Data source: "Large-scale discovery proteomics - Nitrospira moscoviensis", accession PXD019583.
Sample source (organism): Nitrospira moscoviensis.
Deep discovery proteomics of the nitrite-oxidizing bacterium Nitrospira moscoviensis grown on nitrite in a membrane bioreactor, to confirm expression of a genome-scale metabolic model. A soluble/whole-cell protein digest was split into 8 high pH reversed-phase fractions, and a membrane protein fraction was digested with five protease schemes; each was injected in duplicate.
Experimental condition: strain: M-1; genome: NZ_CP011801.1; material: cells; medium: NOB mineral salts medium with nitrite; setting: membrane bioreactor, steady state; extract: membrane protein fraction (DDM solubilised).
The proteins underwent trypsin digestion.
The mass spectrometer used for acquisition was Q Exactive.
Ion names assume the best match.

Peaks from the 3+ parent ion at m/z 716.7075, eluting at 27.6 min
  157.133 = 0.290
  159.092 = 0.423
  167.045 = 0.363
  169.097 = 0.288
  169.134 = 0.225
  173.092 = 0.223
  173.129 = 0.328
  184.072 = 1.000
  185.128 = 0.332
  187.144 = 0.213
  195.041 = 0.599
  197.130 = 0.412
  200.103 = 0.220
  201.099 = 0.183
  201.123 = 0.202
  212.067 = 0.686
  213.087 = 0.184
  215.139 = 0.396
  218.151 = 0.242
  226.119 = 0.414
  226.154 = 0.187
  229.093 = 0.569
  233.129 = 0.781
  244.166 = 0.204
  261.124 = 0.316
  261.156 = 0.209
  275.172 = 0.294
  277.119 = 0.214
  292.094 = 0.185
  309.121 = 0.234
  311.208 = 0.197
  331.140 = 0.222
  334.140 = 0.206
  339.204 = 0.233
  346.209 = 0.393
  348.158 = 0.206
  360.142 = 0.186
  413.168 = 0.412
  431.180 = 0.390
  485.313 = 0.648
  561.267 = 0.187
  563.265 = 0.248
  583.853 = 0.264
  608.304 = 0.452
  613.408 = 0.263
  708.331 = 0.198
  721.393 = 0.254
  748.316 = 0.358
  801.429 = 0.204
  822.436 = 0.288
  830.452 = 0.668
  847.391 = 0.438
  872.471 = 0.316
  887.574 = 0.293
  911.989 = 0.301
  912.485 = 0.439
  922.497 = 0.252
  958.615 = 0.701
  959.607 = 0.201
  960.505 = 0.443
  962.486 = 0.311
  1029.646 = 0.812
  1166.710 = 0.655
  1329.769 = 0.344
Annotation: imm(W) at 159.092 | a2 at 201.099 | b2-NH3 at 212.067 | b2 at 229.093 | b3-NH3 at 309.121 | int SGW at 331.140 | int PYS at 348.158 | y11(2+) at 583.853 | y15(2+) at 830.452 | y8 at 887.574 | y16(2+) at 911.989 | y16(2+)+i at 912.485 | y9 at 958.615 | y17(2+) at 960.505 | y10 at 1029.646 | y11 at 1166.710 | y12 at 1329.769
Peptide candidates: {"NNPYSGWYHAATTVRLAVK": "fairly confident, 90%"}
Chemical formula: C98H146N28O27
Mass error: +4.4 ppm
Matched intensity: 33%
Backbone bonds with an ion: 8 of 18
Source protein: Uncharacterized protein (NITMOv2_4476, A0A0K2GIT2)
Protein's organism: Nitrospira moscoviensis